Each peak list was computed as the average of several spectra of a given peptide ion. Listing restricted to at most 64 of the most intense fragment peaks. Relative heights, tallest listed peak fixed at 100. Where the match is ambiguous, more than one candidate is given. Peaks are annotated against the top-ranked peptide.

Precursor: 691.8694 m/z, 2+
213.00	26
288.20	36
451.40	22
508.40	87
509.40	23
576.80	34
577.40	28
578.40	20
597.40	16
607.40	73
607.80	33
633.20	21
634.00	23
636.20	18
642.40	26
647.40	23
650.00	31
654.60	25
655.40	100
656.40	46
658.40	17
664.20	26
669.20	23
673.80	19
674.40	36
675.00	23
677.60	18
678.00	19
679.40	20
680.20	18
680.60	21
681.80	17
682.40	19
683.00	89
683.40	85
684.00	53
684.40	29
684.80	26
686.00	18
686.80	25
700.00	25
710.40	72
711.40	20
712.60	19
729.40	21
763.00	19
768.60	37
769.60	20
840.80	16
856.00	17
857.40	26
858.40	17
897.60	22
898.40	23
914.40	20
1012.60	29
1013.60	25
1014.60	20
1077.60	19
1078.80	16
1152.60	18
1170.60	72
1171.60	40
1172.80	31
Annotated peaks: 213.00 is b2, 288.20 is y2, 451.40 is y3, 508.40 is y4, 509.40 is y4 iso1, 597.40 is b6-H2O, 642.40 is y11++, 655.40 is y5, 656.40 is y5 iso1, 683.00 is precursor-H2O++, 710.40 is b7-H2O, 711.40 is b7-H2O iso1, 768.60 is y6, 769.60 is y6 iso1, 857.40 is b8-H2O, 858.40 is b8-H2O iso1, 897.60 is y7, 914.40 is b9-H2O, 1012.60 is y8, 1077.60 is b10-H2O, 1152.60 is y10-H2O, 1170.60 is y10, 1171.60 is y10 iso1
Assignment: VLGTDELFGYLR
Estimated probability: 99%
Calculated mass: 1381.7242 Da | Share of listed intensity explained: 45%

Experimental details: The sample was taken from Danio rerio. Fragmentation mode: CID. The fragment scans are low resolution (about ±0.5 m/z).